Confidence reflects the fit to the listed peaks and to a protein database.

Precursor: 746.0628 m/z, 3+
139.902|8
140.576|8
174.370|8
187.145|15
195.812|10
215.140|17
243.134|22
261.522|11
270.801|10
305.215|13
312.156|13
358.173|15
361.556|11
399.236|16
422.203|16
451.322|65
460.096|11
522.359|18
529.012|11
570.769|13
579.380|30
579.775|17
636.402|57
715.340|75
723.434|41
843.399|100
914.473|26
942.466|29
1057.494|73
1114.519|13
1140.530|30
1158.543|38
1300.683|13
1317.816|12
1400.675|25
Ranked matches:
  RIEGSGDQVDTLELSGGAK[TMTpro] (99%)
Modifications: a TMTpro tag on K19
Calculated monoisotopic mass: 2235.1667 Da
Precursor error: -0.1 ppm
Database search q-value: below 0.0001
Observed mass: 2235.167 Da
Fragment matches: int TL-CO at 187.145; int TL at 215.140; int IE at 243.134; intact tag at 305.215; b7^2+ at 358.173; b3 at 399.236; b8^2+ at 422.203; y1 at 451.322; y2 at 522.359; b11-H2O^2+ at 570.769; y3 at 579.380; b11^2+ at 579.775; y4 at 636.402; b7 at 715.340; y5 at 723.434; b8 at 843.399; a9 at 914.473; b9 at 942.466; b10 at 1057.494; b11-H2O at 1140.530; b11 at 1158.543; b13 at 1400.675

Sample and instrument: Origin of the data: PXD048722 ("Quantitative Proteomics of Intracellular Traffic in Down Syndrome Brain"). The sample analysed here came from Mus musculus. Sample conditions: strain: Ts65Dn x B6C3F1 offspring; material: cerebral cortex synaptic fraction; extract: Triton-insoluble synaptic fraction. Digest: trypsin. Data acquired on Orbitrap Fusion.